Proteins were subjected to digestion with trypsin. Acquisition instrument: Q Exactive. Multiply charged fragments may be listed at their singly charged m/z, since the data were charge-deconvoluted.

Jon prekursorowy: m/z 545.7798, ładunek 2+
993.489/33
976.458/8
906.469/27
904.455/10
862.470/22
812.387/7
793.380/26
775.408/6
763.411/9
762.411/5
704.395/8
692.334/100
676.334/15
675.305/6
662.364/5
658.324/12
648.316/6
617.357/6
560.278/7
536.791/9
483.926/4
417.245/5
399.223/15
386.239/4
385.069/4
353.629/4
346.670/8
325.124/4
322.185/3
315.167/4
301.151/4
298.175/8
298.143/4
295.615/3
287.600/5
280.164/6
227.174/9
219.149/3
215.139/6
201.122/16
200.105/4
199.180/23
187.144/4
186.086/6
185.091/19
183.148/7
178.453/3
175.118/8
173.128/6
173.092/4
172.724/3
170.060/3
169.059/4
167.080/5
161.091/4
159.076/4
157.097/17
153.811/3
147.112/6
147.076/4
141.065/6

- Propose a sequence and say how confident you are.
  PSLTPSGEFR [firm]

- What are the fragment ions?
  y1 = 175.118 | y2 = 322.185 | y5++ = 298.143 | y6 = 692.334 | y6++ = 346.670 | y7 = 793.380 | y8 = 906.469 | y9 = 993.489 | b2 = 185.091 | b3 = 298.175 | b4 = 399.223 | y6-NH3 = 675.305 | b2-H2O = 167.080 | b3-H2O = 280.164 | a2 = 157.097 | internal SL-CO = 173.128 | internal LT-CO = 187.144 | internal SL = 201.122 | internal LT = 215.139